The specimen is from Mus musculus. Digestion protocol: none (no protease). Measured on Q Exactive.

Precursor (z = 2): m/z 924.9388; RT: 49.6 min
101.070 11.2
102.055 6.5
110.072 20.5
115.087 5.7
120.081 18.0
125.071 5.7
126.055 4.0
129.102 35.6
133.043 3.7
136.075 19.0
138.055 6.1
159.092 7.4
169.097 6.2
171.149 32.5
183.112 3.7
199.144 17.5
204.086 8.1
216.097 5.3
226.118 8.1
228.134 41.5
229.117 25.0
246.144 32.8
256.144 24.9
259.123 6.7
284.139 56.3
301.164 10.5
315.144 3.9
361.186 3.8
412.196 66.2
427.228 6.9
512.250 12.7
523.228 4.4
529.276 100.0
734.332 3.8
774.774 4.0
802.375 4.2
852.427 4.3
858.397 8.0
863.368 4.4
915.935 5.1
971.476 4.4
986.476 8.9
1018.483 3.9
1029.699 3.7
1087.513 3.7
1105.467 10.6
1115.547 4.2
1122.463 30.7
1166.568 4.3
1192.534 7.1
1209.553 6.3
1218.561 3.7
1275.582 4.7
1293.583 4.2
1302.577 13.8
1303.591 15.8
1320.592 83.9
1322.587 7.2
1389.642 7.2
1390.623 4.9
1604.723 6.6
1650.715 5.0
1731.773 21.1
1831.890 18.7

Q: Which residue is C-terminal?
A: Valine (V)

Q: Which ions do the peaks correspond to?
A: y2 +QV at 246.144; y4 +PW at 529.276; y7 +NSQ at 858.397; y9 +EK at 1115.547; y10 +C[Carbamidomethyl] at 1275.582; y11 +N at 1389.642; y14 +GGF at 1650.715; b2 +VV at 199.144; b7 at 734.332; b8 +E at 863.368; b11 +KNS at 1192.534; b12 +Q at 1320.592; b14^2 +PW at 802.375; b15 +Q at 1731.773; y2-H2O at 228.134; y2-NH3 at 229.117; y4-NH3 at 512.250; b10-H2O at 1087.513; b12-H2O at 1302.577; b12-NH3 at 1303.591; a2 at 171.149; parent-H2O^2 at 915.935; int. SQ at 216.097; int. QP at 226.118; int. PW-CO at 256.144; int. PW at 284.139; int. WQ at 315.144; int. VGGF at 361.186; int. QPW at 412.196; imm. Q at 101.070; imm. E at 102.055; imm. F at 120.081; imm. C(cam) at 133.043; imm. W at 159.092

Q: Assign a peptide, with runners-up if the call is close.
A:
- VVGGFNC[Carbamidomethyl]EKNSQPWQV - 0.99

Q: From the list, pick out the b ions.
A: b2, b7, b8, b11, b12, b14 and b15.

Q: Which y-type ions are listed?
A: y2, y4, y7, y9, y10, y11 and y14.